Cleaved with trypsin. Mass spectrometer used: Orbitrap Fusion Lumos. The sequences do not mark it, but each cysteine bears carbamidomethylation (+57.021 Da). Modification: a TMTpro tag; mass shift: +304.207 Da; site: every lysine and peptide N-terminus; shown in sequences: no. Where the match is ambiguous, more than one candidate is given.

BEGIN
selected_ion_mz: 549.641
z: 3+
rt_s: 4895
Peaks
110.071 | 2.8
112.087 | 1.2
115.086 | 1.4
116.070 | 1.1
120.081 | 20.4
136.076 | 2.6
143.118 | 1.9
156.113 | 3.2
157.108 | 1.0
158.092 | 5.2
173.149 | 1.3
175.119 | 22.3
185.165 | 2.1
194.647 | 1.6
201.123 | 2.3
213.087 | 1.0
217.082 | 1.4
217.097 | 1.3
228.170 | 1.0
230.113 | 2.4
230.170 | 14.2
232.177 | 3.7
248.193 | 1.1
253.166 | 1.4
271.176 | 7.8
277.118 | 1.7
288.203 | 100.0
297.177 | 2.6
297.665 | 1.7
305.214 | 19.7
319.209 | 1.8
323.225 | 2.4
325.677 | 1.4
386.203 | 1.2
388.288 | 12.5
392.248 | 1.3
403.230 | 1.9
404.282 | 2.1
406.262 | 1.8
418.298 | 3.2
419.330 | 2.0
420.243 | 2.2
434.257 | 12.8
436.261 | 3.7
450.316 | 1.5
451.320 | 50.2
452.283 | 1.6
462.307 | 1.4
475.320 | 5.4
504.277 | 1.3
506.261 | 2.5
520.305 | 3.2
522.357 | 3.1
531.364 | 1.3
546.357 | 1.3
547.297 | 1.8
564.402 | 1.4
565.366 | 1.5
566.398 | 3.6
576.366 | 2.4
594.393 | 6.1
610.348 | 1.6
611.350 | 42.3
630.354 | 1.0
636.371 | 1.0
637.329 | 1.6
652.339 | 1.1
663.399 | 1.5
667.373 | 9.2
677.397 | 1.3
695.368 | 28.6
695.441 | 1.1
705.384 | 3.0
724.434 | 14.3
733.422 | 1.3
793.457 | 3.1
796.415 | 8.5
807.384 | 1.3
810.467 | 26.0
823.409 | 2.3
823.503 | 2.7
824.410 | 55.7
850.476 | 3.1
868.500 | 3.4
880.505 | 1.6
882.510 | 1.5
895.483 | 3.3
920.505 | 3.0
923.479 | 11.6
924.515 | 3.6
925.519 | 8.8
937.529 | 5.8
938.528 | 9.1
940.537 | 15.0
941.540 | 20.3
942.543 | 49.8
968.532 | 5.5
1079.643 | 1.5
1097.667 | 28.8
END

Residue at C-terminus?
The residue is lysine (K).

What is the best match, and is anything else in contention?
ENFEVLCK - 99%

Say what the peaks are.
b4 = 824.410; y1 = 451.320; y2 = 611.350; b3 = 695.368; imm(F) = 120.081; whole tag = 305.214; y3 = 724.434; b1 = 434.257; b5 = 923.479; a3 = 667.373; a4 = 796.415; a5 = 895.483; a2 = 520.305; y4 = 823.503; a1 = 406.262; y2-NH3 2+ = 297.665; b4-NH3 = 807.384

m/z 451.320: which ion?
That's y1 at m/z 451.320, in other words the last residue (K), charge 1+.

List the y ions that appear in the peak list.
y1, y2, y3 and y4.